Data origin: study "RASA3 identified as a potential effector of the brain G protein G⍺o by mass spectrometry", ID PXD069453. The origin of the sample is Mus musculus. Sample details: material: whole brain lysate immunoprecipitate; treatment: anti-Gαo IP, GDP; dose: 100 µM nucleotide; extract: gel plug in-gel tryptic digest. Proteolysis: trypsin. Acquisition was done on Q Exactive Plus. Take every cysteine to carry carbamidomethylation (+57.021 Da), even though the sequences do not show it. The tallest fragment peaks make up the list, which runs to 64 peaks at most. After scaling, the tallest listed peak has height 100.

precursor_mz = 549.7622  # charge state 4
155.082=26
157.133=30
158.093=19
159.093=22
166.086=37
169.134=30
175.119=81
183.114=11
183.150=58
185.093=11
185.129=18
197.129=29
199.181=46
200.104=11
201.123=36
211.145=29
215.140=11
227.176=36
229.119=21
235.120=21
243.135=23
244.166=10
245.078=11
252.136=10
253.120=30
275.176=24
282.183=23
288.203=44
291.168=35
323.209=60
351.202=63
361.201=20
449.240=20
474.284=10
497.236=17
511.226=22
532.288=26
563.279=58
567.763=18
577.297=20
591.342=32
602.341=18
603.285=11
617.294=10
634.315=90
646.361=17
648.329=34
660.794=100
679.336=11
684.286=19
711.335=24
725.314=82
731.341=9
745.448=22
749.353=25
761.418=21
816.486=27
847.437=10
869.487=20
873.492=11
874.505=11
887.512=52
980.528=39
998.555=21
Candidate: [+26.0157]-HAEQERDELADEIANSASGK
Estimated confidence: more likely than not
Measured neutral mass: 2195.020 Da
Annotated peaks:
- 660.794: b11^2
- 634.315: y7
- 725.314: b12^2
- 563.279: y6
- 291.168: y3
- 511.226: b8^2
- 235.120: b2
- 449.240: y5
- 567.763: b9^2
- 603.285: b10^2
- 617.294: y7-17